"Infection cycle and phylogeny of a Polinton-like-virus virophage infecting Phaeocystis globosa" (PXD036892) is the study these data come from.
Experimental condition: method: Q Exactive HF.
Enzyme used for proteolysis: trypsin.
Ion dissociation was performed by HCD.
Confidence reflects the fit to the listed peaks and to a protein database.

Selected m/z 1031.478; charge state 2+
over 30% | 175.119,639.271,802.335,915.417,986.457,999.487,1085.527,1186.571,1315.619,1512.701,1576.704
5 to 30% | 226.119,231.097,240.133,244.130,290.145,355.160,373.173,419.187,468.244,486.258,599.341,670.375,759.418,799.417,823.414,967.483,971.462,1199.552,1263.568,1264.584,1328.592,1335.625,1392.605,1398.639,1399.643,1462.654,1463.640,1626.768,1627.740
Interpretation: AATELNM[Oxidation]ETVAIYGYEDR
Probability correct: 99%
Monoisotopic mass: 2060.9361 Da; Backbone bonds with an ion: 14 of 17; Protein match: Biotin carboxylation domain-containing protein (PANT1444_LOCUS3722, A0A7S0E5T0); Location: 112-129; Observed mass: 2060.941 Da; Stretches of unproven order: A1-T3, G14-Y15
Peak assignments:
175.119 y1
290.145 y2
419.187 y3
639.271 y5
802.335 y6
915.417 y7
986.457 y8
1085.527 y9
1186.571 y10
1315.619 y11
1462.654 y12
1576.704 y13
244.130 b3
373.173 b4
486.258 b5
1512.701 y13-64
226.119 b3-18
355.160 b4-18
468.244 b5-18
231.097 internal TE